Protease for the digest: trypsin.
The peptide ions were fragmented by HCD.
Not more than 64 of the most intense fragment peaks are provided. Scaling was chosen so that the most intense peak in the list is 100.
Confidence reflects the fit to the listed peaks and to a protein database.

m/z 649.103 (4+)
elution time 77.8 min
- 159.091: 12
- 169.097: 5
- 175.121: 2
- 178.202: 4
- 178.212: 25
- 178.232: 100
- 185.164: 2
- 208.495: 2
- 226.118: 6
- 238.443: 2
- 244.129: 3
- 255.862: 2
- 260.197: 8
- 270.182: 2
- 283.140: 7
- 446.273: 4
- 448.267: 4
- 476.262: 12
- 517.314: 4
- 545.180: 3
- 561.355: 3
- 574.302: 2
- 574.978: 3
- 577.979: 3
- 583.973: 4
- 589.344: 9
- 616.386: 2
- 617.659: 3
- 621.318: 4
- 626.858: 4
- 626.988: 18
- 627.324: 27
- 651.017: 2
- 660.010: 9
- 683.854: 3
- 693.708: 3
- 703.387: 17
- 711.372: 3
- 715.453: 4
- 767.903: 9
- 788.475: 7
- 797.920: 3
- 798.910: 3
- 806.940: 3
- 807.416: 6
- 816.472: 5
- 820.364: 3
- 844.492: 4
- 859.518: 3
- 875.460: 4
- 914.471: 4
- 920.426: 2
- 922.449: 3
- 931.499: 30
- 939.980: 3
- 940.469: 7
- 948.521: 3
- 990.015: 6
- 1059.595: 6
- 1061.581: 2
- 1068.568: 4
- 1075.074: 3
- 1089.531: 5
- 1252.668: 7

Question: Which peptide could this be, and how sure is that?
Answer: RYGVINLDKPANPSSHEVVAWIK
P(correct): 0.99

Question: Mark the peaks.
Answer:
159.09,W immonium
169.10,int PA
244.13,int DK
260.20,y2
270.18,int GVI
283.14,int PAN
446.27,y3
448.27,a4
476.26,b4
517.31,y4
583.97,b16+++
589.34,b5
616.39,y5
626.99,b17+++
627.32,b17+++ isotope
660.01,b18+++
683.85,y12++
703.39,b6
711.37,b13-NH3++
715.45,y6
767.90,y14++
788.48,a7
797.92,b15-H2O++
816.47,b7
844.49,y7
875.46,b16++
914.47,b8-NH3
931.50,b8
939.98,b17++
1059.60,b9
1252.67,y11

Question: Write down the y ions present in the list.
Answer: y2, y3, y4, y5, y6, y7, y11, y12 and y14.

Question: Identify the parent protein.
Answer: H/ACA ribonucleoprotein complex subunit 4 (CBF5, Q9LD90), residues 79 to 101 (not unique: other genes encoding it, 3).